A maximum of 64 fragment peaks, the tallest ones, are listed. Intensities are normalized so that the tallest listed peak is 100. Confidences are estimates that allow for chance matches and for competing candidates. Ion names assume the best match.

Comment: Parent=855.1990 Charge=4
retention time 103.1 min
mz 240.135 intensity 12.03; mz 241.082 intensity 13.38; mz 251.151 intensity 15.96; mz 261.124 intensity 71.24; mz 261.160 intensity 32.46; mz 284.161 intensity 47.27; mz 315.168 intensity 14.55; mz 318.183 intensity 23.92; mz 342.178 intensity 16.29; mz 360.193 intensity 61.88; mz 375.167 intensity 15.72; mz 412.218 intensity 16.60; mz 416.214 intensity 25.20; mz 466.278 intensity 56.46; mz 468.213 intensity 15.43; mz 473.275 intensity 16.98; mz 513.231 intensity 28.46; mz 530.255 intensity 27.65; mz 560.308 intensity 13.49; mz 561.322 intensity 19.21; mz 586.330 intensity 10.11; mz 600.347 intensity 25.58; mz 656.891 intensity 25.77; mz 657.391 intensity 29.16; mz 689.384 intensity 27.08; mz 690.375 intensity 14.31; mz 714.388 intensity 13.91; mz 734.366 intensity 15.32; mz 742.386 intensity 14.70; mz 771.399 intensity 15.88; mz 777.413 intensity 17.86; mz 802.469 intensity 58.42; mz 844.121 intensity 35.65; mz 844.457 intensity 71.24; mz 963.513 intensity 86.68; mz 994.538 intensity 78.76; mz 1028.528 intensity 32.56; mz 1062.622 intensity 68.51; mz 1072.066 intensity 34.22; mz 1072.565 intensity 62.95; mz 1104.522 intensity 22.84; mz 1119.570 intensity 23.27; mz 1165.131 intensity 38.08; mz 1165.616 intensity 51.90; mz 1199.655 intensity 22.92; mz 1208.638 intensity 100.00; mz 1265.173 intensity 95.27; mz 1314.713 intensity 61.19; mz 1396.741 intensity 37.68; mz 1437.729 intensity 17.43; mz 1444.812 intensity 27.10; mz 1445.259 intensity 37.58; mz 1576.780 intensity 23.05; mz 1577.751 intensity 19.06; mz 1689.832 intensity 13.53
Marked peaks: 561.322 [y5], 689.384 [y6], 802.469 [y7], 1062.622 [y9], 1199.655 [y10], 600.347 [y10(2+)], 656.891 [y11(2+)], 714.388 [y12(2+)], 1072.066 [y18(2+)], 1165.131 [y19(2+)], 1208.638 [y20(2+)], 1265.173 [y21(2+)], 1314.713 [y22(2+)], 963.513 [y24(3+)], 416.214 [b4], 530.255 [b5], 1576.780 [b14], 284.161 [b3-H2O], 513.231 [b5-NH3], 251.151 [internal IH], 261.124 [internal PY], 261.160 [internal FI], 315.168 [internal SLN], 342.178 [internal LNN], 360.193 [internal PYV], 375.167 [internal NPY], 473.275 [internal PYVI], 560.308 [internal PYVIS], 657.391 [y11(2+) isotope], 1072.565 [y18(2+) isotope]
ID: TSLNNPYVISWSTLEREDIHFILQTLEAK
Confidence: 0.99
Alternatives: none
Mods: none | Chemical formula: C155H241N39O48 | Precursor mass error: +1.5 ppm | Explained intensity: 63% | Cleavages seen: 15 of 28 | Organism: Mus musculus

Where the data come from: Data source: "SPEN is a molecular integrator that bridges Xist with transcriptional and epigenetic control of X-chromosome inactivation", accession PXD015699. The biological source of the sample is Mus musculus. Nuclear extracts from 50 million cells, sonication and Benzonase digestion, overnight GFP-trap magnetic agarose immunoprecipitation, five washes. Sample conditions: material: nuclear extract; extract: GFP-trap immunoprecipitate. The protease used was trypsin. These are HCD spectra acquired on Q Exactive HF-X.